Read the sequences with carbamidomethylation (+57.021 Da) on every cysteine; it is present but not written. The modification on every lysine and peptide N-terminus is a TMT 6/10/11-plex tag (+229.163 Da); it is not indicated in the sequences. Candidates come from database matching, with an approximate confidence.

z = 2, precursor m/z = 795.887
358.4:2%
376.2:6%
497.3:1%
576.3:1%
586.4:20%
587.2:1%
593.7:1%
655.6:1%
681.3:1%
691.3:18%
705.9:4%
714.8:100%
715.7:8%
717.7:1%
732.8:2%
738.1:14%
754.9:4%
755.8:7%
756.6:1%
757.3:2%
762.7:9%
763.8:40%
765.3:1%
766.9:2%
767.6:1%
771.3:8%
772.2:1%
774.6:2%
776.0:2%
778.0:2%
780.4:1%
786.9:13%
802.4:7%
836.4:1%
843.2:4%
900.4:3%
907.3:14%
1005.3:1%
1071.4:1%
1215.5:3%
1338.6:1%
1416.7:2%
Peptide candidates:
  QSMDM(ox)S(ph)PIK, 99%
Chemical formula: C58[13C]8H114N13[15N]2O23PS2 | Calculated mass: 1589.7600 Da | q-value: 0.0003 | Organism: Homo sapiens | Precursor neutral mass: 1589.759 Da | Order not shown by the fragments: Q1-M3, M5-S6, P7-I8
Fragment annotation:
y1	376.2
b3	576.3
y3	586.4
y3 M+1	587.2
b4	691.3
prec-H2O++	786.9
y5-H3PO4	802.4
y5	900.4
b6-H3PO4	907.3

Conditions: The sample material stems from Homo sapiens. Sample details: strain: HEK293T; material: cells; extract: phosphopeptide enrichment (Fe-NTA); fraction: 5. The proteins had been digested by trypsin. Instrument: Orbitrap Fusion Lumos, CID. MS2 resolution: low (0.5 m/z tolerance).